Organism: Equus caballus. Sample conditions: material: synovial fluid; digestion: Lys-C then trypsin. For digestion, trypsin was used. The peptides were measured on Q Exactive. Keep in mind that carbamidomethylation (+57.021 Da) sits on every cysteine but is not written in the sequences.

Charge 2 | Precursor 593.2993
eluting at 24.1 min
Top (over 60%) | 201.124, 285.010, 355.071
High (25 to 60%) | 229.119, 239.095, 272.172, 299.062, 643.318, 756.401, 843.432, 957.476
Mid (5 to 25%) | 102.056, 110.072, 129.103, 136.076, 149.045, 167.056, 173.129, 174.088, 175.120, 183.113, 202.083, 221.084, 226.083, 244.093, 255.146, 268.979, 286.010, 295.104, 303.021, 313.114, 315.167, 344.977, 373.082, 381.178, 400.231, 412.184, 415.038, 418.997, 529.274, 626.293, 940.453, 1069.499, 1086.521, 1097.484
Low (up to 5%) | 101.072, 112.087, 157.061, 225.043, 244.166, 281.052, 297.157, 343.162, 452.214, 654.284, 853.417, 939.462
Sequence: VENSLNEQPR (very high)
Elemental formula: C48H80N16O19 | Theoretical neutral mass: 1184.5786 Da | Cleavages seen: 9 of 9
Fragment assignments: {"175.120": "y1", "272.172": "y2", "400.231": "y3", "529.274": "y4", "643.318": "y5", "756.401": "y6", "843.432": "y7", "957.476": "y8", "1086.521": "y9", "229.119": "b2", "343.162": "b3", "255.146": "y2-NH3", "626.293": "y5-NH3", "939.462": "y8-H2O", "940.453": "y8-NH3", "1069.499": "y9-NH3", "412.184": "b4-H2O", "201.124": "a2", "315.167": "a3", "174.088": "internal NS-CO", "202.083": "internal NS", "226.083": "internal EN-H2O", "244.093": "internal EN", "101.072": "imm. Q", "102.056": "imm. E", "112.087": "imm. R-NH3"}